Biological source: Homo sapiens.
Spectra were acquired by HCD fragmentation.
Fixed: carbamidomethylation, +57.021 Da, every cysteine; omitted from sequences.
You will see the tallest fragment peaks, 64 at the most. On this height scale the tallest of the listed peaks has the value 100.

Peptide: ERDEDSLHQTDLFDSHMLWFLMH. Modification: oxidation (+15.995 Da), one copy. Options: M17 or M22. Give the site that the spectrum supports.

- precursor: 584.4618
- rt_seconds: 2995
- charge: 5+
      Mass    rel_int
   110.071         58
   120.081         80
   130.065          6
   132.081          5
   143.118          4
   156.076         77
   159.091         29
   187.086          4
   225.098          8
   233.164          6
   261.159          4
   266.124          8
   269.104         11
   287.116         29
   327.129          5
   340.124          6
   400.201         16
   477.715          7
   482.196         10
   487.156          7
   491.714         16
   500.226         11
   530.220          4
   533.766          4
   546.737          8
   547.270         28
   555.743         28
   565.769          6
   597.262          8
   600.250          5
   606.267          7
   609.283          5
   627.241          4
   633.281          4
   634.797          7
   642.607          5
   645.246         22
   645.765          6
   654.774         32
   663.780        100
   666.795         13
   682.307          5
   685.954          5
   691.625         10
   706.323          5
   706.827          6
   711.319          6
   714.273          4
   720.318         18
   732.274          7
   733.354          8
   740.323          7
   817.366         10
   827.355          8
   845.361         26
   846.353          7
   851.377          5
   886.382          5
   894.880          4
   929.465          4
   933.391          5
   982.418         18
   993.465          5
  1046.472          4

The residue carrying it is M17: ERDEDSLHQTDLFDSHM(ox)LWFLMH. A modification at M17 accounts for y(2) at 287.116, y(3) at 400.201 and y(4) at 547.270, whereas one at M22 does not.

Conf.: 99%
Ions assigned: 156.076 is y(1) | 287.116 is y(2) | 400.201 is y(3) | 547.270 is y(4) | 733.354 is y(5) | 993.465 is y(7) | 565.769 is y(8)^2 | 609.283 is y(9)^2 | 666.795 is y(10)^2 | 740.323 is y(11)^2 | 530.220 is b(4) | 645.246 is b(5) | 732.274 is b(6) | 845.361 is b(7) | 982.418 is b(8) | 491.714 is b(8)^2 | 555.743 is b(9)^2 | 606.267 is b(10)^2 | 663.780 is b(11)^2 | 720.318 is b(12)^2 | 851.377 is b(14)^2 | 894.880 is b(15)^2 | 642.607 is b(16)^3 | 691.625 is b(17)^3 | 269.104 is y(2)-H2O | 929.465 is y(7)-CH4SO | 533.766 is y(8)-CH4SO^2 | 634.797 is y(10)-CH4SO^2 | 627.241 is b(5)-H2O | 714.273 is b(6)-H2O | 827.355 is b(7)-H2O | 546.737 is b(9)-H2O^2 | 597.262 is b(10)-H2O^2 | 654.774 is b(11)-H2O^2 | 711.319 is b(12)-H2O^2 | 886.382 is b(15)-NH3^2 | 817.366 is a(7) | 225.098 is internal SH | 233.164 is internal LF-CO | 261.159 is internal LF | 266.124 is internal HQ | 340.124 is internal DSH | 482.196 is internal HQTD | 487.156 is internal DSHM(ox) | 110.071 is imm. H | 120.081 is imm. F | 159.091 is imm. W